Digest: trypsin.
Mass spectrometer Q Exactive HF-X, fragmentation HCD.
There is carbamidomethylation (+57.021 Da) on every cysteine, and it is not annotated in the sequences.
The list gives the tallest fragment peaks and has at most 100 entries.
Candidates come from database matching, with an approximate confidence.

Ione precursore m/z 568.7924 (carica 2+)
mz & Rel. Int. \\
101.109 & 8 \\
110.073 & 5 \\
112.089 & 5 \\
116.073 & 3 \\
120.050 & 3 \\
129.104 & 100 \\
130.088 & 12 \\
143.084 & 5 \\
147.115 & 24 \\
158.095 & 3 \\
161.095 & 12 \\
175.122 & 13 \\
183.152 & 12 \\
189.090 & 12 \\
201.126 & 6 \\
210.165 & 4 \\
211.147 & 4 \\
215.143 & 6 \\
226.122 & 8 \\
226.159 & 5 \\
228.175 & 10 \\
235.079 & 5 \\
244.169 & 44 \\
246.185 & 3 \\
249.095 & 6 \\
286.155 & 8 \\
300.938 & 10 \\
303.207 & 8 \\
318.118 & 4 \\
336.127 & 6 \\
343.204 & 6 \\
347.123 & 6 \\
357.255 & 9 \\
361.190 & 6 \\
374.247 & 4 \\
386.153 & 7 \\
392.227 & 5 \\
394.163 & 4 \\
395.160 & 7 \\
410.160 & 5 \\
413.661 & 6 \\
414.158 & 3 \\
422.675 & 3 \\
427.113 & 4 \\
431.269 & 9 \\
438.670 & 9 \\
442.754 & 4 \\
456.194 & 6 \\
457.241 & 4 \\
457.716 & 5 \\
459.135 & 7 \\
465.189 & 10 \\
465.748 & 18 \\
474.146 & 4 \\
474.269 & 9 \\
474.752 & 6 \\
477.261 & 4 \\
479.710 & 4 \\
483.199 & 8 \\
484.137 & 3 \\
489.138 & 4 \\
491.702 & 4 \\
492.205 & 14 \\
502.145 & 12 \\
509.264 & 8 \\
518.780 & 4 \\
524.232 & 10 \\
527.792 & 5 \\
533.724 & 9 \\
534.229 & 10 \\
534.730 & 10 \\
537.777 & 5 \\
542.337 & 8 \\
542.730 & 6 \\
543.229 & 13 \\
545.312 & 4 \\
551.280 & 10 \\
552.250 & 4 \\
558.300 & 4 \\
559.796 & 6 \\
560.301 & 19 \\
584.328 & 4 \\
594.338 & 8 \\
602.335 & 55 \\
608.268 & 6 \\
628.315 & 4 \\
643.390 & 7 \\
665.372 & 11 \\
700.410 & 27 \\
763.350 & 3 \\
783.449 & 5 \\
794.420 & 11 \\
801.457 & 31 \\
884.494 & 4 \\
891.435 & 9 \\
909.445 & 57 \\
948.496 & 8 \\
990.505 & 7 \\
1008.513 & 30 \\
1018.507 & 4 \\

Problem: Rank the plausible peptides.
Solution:
1. TSM(+15.99)TGTGQLPK 99%

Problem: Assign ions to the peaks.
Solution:
ion	m/z
imm(K)	101.109
y1-H2O	129.104
y1-NH3	130.088
y1	147.115
a2	161.095
b2	189.090
y2-H2O	226.159
y2	244.169
b3-H2O	318.118
b3	336.127
y3	357.255
y8-H2O^2+	392.227
y9-CH4SO^2+	442.754
y9-H2O^2+	465.748
y9^2+	474.752
y10-H2O^2+	509.264
y5	542.337
y6	643.390
y7	700.410
y8-H2O	783.449
y8	801.457
y9-CH4SO	884.494
y9	948.496
y10-NH3	1018.507
Likely interfering peptide: KVDEAYGAGVK [z=2] - b2 228.175, y2 246.185, y3 303.207, b3 343.204, y4 374.247, y5 431.269, y6 594.338, y7 665.372, y8 794.420, b9 891.435, y9 909.445, b10 990.505, y10 1008.513